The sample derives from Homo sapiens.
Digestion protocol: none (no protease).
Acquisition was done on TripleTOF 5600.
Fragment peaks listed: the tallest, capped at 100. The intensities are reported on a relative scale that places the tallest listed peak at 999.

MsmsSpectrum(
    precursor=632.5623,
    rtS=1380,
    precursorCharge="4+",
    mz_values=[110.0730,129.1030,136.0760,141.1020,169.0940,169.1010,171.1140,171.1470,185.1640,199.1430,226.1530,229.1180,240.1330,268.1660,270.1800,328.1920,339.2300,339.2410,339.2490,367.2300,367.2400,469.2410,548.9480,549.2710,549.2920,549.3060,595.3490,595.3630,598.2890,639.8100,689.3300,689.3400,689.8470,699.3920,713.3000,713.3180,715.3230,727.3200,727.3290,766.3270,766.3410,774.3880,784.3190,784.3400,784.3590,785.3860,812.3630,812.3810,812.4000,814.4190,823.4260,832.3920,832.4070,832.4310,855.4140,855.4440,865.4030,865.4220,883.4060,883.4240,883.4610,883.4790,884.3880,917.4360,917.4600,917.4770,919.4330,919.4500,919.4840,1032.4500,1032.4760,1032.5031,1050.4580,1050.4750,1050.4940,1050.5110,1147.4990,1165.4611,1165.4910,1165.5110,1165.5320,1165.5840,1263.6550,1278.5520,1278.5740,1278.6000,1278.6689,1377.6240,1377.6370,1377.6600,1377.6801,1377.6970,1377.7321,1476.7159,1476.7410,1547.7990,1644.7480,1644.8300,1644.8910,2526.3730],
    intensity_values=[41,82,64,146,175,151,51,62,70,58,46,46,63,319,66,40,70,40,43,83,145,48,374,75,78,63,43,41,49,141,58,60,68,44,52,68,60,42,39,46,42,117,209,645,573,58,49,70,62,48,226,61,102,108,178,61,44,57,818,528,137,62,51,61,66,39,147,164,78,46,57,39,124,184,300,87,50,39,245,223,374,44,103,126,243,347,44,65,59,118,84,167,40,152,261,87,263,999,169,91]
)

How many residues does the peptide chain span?
24 amino acid residues.

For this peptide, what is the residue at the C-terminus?
It is aspartate (D).

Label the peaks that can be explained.
ion	m/z
y(7)	832.4070
y(8) +S	919.4500
y(9) +M	1050.4940
y(10) +D	1165.5110
y(11) +I	1278.6000
y(11)^2+	639.8100
y(12) +V	1377.6600
y(12)^2+	689.3400
y(13) +V	1476.7410
y(14) +A	1547.7990
y(14)^2+	774.3880
y(15) +P	1644.8300
y(15)^3+	548.9480
b(2) +AP	169.0940
b(5) +KGD	469.2410
b(6) +E	598.2890
b(7) +E	727.3290
b(8) +G	784.3400
b(9) +V	883.4240
y(7)-H2O	814.4190
y(9)-H2O	1032.4760
y(10)-H2O	1147.4990
b(8)-H2O	766.3410
b(9)-H2O	865.4030
a(2)	141.1020
int VPA	268.1660
int AVV	270.1800
int PAVVID	595.3490
y(12)^2+ M+1	689.8470

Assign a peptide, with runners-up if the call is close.
1. APKGDEEGVPAVVIDMSGLREKDD [0.99]

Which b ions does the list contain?
b2, b5, b6, b7, b8 and b9.

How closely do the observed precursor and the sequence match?
The expected m/z is 632.5641, making the error -2.8 ppm.